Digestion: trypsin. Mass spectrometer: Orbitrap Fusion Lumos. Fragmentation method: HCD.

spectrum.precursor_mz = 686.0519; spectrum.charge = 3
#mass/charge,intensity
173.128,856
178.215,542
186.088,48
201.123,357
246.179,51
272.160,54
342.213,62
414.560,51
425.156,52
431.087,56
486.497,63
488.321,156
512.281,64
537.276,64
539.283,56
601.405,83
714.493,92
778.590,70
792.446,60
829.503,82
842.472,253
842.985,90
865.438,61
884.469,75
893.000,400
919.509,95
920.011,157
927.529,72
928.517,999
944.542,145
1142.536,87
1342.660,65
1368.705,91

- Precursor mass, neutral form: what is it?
  By the relation M = (m/z − 1.00728) × 3, M is 2055.134 Da.

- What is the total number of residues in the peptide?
  Number of residues: 18.

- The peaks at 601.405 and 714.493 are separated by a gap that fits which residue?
  The residue mass of leucine or isoleucine (L/I) is 113.084, which matches the gap of 113.088.

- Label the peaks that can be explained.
  173.128 a2, 186.088 int(NA), 201.123 b2, 246.179 y2, 272.160 b3, 342.213 int(K[GG]V), 488.321 y3, 512.281 b10-H2O++, 601.405 y4, 714.493 y5, 829.503 y6, 842.472 y14++, 884.469 y15-NH3++, 893.000 y15++, 919.509 y16-H2O++, 920.011 y16-NH3++, 927.529 b9, 928.517 y16++, 944.542 y7, 1342.660 b13

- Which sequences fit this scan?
  SLATTRPTVNADDLLK[GG]VK (0.98)

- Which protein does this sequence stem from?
  Vacuolar protein sorting-associated protein 4A (VPS4A, Q9UN37), residues 410 to 427.

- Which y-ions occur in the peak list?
  y2, y3, y4, y5, y6, y7, y14, y15 and y16.

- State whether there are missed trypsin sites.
  The peptide contains none.

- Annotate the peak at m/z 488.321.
  The peak at m/z 488.321 belongs to y3, i.e. the last 3 residues (KVK), charge 1+.